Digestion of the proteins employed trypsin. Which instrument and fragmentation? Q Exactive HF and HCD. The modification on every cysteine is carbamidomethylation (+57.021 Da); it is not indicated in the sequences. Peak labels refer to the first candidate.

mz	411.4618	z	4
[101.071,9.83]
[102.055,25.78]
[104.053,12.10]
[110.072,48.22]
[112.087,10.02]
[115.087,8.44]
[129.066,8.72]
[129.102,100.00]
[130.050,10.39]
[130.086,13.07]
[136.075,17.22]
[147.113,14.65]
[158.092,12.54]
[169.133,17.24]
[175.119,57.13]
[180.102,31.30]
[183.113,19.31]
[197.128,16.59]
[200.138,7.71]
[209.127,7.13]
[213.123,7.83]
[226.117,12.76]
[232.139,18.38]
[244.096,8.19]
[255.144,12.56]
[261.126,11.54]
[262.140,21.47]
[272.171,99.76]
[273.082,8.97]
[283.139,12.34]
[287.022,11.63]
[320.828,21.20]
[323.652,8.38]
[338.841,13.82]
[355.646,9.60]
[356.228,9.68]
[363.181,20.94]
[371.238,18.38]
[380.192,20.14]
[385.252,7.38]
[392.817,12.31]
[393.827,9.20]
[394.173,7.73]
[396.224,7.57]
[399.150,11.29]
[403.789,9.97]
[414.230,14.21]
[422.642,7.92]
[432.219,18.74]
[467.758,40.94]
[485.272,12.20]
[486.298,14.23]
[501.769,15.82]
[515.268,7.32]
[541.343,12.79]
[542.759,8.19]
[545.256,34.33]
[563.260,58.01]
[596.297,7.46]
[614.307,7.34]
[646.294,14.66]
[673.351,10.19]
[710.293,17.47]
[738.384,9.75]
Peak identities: 147.113 (y1 +K), 262.140 (y2 +D), 545.256 (y5 +PAD), 515.268 (y10++), 356.228 (b3 +KQV), 485.272 (b4 +E), 614.307 (b5 +E), 129.102 (y1-H2O), 130.086 (y1-NH3), 596.297 (b5-H2O), 363.181 (b7-NH3++), 101.071 (imm Q), 102.055 (imm E)
Leading candidate: KQVEEAGDKLPADDK
Conf.: strong, 90%
Modifications: none; Molecular formula: C69H115N19O27; Monoisotopic mass: 1641.8210 Da; Error: -1.8 ppm; Intensity explained: 24%; Backbone bonds with an ion: 6 of 14; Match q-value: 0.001; Observed mass: 1641.818 Da; Residues whose order the peaks leave open: K1-V3, A6-L10, P11-D13